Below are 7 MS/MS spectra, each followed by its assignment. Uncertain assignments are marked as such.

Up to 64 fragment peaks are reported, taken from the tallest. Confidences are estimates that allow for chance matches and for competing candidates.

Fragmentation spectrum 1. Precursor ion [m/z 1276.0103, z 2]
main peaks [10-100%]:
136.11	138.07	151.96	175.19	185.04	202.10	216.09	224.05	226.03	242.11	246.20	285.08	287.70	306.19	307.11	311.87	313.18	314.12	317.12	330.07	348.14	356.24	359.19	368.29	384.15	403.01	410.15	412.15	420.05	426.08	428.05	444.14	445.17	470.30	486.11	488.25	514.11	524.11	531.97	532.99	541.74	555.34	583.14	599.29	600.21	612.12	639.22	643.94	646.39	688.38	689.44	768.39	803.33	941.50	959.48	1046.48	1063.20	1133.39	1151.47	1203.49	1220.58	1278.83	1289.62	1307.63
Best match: VAPSGAMSDSENSSSSSS[Phospho]DAEELAR
Match confidence: possible, 50%
Could also be: VAPSGAMSDSENSSSSS[Phospho]SDAEELAR, unlikely, 20%; VAPSGAMSDSENSSSS[Phospho]SSDAEELAR, unlikely, 10%; VAPSGAMSDSENSS[Phospho]SSSSDAEELAR, unlikely, 10%
These differ only in where the modification sits.
Species: Mus musculus
Annotation (best match):
- 175.19: y1
- 246.20: y2
- 359.19: y3
- 488.25: y4
- 688.38: y6
- 803.33: y7
- 412.15: b5
- 470.30: y4-H2O
- 599.29: y5-H2O
- 959.48: y9-H3PO4
- 1046.48: y10-H3PO4
- 1220.58: y12-H3PO4
- 1307.63: y13-H3PO4
- 384.15: a5
- 1133.39: y11-H3PO4 or y22-H2O^2
- 689.44: y6 isotope

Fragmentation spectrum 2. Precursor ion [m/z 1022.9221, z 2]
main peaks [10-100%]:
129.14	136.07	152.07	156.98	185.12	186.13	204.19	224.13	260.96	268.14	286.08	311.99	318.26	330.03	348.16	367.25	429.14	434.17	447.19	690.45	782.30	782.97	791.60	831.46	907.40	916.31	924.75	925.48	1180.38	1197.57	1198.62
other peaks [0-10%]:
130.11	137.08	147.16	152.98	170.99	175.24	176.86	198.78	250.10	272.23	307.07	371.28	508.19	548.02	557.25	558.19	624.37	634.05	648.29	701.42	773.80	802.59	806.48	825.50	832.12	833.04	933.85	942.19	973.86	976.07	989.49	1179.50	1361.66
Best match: SPTPSLS[Phospho]PARNS[Phospho]DQEGGGK
Match confidence: likely, 65%
Could also be: SPTPS[Phospho]LSPARNS[Phospho]DQEGGGK, unlikely, 30%
These differ only in where the modification sits.
Species: Mus musculus
Annotation (best match):
- 147.16: y1
- 204.19: y2
- 260.96: y3
- 318.26: y4
- 447.19: y5
- 690.45: y7
- 648.29: y12^2
- 832.12: y15^2
- 185.12: b2
- 286.08: b3
- 129.14: y1-H2O
- 557.25: y6-H2O
- 558.19: y6-NH3
- 1197.57: y12-H3PO4
- 782.97: y15-H3PO4^2
- 268.14: b3-H2O
- 156.98: a2

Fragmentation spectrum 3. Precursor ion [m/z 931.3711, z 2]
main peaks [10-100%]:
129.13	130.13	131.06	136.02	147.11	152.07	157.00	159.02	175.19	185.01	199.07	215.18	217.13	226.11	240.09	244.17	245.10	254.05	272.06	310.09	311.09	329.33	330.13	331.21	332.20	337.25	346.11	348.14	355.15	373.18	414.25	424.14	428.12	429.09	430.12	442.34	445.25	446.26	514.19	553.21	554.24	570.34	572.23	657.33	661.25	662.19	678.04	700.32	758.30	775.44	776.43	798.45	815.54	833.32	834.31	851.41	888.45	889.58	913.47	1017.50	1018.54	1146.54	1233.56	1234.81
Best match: SASS[Phospho]DTSEELNSQDSPK
Match confidence: possible, 60%
Could also be: SAS[Phospho]SDTSEELNSQDSPK, unlikely, 30%; SASSDT[Phospho]SEELNSQDSPK, unlikely, 5%
These differ only in where the modification sits.
Species: Mus musculus
Annotation (best match):
- 147.11: y1
- 244.17: y2
- 331.21: y3
- 446.26: y4
- 661.25: y6
- 775.44: y7
- 888.45: y8
- 1017.50: y9
- 1146.54: y10
- 1233.56: y11
- 159.02: b2
- 129.13: y1-H2O
- 226.11: y2-H2O
- 758.30: y7-NH3
- 430.12: b5-H3PO4
- 131.06: a2
- 776.43: y7 isotope
- 889.58: y8 isotope

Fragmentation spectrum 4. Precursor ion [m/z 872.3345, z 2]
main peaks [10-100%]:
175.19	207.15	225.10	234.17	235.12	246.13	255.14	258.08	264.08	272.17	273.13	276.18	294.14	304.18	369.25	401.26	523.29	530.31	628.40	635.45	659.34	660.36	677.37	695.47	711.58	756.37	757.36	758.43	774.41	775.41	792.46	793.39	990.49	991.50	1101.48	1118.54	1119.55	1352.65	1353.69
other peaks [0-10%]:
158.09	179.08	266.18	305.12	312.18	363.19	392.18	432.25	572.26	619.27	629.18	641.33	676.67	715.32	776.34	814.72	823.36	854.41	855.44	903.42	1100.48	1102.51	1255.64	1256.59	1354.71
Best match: HSS[Phospho]PHQSEDEEEPR
Match confidence: probable, 90%
Could also be: HS[Phospho]SPHQSEDEEEPR, unlikely, 10%
These differ only in where the modification sits.
Formula: C66H99N22O32P
Error: +0.6 ppm
Share of listed intensity explained: 56%
Species: Mus musculus
Annotation (best match):
- 175.19: y1
- 272.17: y2
- 401.26: y3
- 530.31: y4
- 659.34: y5
- 774.41: y6
- 903.42: y7
- 990.49: y8
- 1118.54: y9
- 1255.64: y10
- 628.40: y10^2
- 1352.65: y11
- 225.10: b2
- 392.18: b3
- 158.09: y1-NH3
- 255.14: y2-NH3
- 641.33: y5-H2O
- 756.37: y6-H2O
- 757.36: y6-NH3
- 1100.48: y9-H2O
- 1101.48: y9-NH3
- 619.27: y10-H2O^2
- 711.58: y12-H3PO4^2
- 207.15: b2-H2O
- 294.14: b3-H3PO4
- 823.36: b7-H2O
- 660.36: y5 isotope
- 758.43: y6-NH3 isotope
- 991.50: y8 isotope
- 1102.51: y9-NH3 isotope
- 1119.55: y9 isotope
- 1256.59: y10 isotope
- 1353.69: y11 isotope

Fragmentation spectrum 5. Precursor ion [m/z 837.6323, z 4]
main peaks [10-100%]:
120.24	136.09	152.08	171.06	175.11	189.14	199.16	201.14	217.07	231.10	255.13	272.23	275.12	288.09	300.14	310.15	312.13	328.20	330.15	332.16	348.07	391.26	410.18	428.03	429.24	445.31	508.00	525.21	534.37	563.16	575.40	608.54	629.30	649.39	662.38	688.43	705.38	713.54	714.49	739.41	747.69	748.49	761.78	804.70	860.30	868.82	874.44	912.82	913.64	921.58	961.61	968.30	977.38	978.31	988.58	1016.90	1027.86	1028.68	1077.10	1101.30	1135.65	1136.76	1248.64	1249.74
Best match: STEESLSEDAFTESELS[Phospho]PIREELLSSEPR
Match confidence: confident, 99%
Formula: C137H220N35O60P
Error: +0.7 ppm
Share of listed intensity explained: 41%
Species: Mus musculus
Annotation:
- 175.11: y1
- 272.23: y2
- 201.14: y3^2
- 575.40: y5
- 688.43: y6
- 608.54: y10^2
- 713.54: y12^2
- 189.14: b2
- 534.37: b5
- 255.13: y2-NH3
- 804.70: y14-H3PO4^2
- 977.38: y17-H3PO4^2
- 1027.86: y18-H3PO4^2
- 1101.30: y19-H3PO4^2
- 171.06: b2-H2O
- 300.14: b3-H2O
- 629.30: b6-H2O
- 912.82: y16-H3PO4^2 or b17-H3PO4^2
- 961.61: y16^2 or b18-H3PO4^2
- 120.24: immonium F

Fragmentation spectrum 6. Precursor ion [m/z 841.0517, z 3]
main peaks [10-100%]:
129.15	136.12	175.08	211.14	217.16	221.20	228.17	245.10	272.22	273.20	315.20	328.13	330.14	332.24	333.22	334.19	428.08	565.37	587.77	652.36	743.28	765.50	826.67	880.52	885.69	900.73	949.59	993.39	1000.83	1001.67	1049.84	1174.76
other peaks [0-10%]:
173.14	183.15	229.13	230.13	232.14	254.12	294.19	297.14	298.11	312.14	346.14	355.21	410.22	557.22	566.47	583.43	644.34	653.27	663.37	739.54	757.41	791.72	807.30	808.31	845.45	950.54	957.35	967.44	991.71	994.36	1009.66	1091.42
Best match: VQSLEGEKLS[Phospho]PKS[Phospho]DISPLT[Phospho]PR
Match confidence: probable, 95%
Formula: C99H172N27O43P3
Error: +0.7 ppm
Share of listed intensity explained: 38%
Species: Mus musculus
Annotation:
- 175.08: y1
- 272.22: y2
- 663.37: y5
- 332.24: y5^2
- 228.17: b2
- 315.20: b3
- 557.22: b5
- 743.28: b7
- 355.21: y3-H3PO4
- 565.37: y5-H3PO4
- 652.36: y6-H3PO4
- 765.50: y7-H3PO4
- 845.45: y7-H2O
- 880.52: y8-H3PO4
- 211.14: b2-NH3
- 297.14: b3-H2O
- 410.22: b4-H2O
- 967.44: b9-NH3
- 566.47: y5-H3PO4 isotope
- 653.27: y6-H3PO4 isotope

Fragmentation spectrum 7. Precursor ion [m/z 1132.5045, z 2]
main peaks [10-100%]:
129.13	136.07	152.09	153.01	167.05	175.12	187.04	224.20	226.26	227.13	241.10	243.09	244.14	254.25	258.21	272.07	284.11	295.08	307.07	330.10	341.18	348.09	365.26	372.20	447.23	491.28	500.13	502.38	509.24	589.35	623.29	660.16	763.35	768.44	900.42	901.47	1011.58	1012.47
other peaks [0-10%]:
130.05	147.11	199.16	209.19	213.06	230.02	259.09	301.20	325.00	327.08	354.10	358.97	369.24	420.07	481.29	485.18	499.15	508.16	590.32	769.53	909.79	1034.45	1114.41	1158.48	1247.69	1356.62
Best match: no peptide assigned

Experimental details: Sample source (organism): Mus musculus. MS/MS acquired on Orbitrap Fusion Lumos. Fragment masses are of low resolution, good to about 0.5 m/z.